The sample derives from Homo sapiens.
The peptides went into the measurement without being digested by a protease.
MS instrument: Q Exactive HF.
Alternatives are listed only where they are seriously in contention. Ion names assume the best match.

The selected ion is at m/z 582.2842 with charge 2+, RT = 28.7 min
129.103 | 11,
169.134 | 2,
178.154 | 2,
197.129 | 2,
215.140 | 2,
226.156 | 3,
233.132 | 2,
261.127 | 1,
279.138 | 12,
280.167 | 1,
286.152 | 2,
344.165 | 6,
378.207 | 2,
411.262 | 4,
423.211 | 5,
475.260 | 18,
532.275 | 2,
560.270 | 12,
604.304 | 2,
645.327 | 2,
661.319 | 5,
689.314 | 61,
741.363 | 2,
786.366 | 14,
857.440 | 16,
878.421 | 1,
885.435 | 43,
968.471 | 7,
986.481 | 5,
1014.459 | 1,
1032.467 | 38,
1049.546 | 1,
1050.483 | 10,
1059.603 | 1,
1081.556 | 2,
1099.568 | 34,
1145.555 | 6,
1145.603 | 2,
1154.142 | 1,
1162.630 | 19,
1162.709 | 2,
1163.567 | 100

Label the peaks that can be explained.
279.138 = y2, 378.207 = y3, 475.260 = y4, 604.304 = y5, 741.363 = y6, 878.421 = y7, 286.152 = b2, 423.211 = b3, 560.270 = b4, 689.314 = b5, 786.366 = b6, 885.435 = b7, 1032.467 = b8, 215.140 = y2-CH4SO, 261.127 = y2-H2O, 411.262 = y4-CH4SO, 968.471 = b8-CH4SO, 1014.459 = b8-H2O, 532.275 = a4, 661.319 = a5, 857.440 = a7, 1163.567 = precursor, 169.134 = internal PV-CO, 197.129 = internal PV, 344.165 = internal PVM(ox)

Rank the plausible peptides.
REHHEPVM(ox)I
Match confidence: secure